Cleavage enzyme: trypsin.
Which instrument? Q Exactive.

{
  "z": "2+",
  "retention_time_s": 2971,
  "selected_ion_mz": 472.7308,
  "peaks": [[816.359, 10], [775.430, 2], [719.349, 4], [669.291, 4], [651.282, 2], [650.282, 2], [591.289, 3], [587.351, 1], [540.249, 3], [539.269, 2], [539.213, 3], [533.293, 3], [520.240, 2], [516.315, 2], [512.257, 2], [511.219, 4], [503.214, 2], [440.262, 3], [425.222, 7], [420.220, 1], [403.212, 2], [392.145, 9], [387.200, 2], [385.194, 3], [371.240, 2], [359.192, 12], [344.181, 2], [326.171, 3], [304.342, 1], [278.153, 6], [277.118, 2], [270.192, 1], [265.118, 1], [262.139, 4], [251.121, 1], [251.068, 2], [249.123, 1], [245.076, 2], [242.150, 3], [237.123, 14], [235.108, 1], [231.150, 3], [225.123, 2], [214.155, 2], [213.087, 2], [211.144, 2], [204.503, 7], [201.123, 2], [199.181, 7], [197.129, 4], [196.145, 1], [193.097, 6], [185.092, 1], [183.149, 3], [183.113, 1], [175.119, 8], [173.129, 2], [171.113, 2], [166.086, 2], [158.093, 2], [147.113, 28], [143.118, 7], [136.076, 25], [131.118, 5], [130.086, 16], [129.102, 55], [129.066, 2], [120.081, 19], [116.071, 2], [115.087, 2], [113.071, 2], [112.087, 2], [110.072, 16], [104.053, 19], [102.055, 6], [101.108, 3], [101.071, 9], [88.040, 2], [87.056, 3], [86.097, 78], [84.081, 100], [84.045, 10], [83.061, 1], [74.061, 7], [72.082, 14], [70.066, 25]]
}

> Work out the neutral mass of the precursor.
Mass (neutral) 943.447 Da, computed as (m/z − 1.00728) × 2.

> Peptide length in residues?
Residue count: 7.

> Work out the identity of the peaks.
- E-H2O immonium, 84.045
- K-NH3 immonium, 84.081
- D immonium, 88.040
- a1+, 101.108
- E immonium, 102.055
- M immonium, 104.053
- F immonium, 120.081
- y1-H2O+, 129.102
- y1-NH3+, 130.086
- y1+, 147.113
- y2+, 278.153
- b3-H2O+, 387.200
- y3+, 425.222
- b4-NH3+, 503.214
- b4+, 520.240
- y4+, 540.249
- b5-NH3+, 650.282
- y5-H2O+, 651.282
- y5+, 669.291
- y6+, 816.359

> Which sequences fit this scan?
KFEDFMK - 99%

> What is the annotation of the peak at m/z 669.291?
The ion observed at m/z 669.291 is y5+. It represents the last 5 residues (EDFMK), charge 1+.

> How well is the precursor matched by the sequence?
Error in ppm: -0.3 (calculated m/z 472.7309).

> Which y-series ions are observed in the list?
y1, y2, y3, y4, y5 and y6.

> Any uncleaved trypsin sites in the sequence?
1 missed: after K1.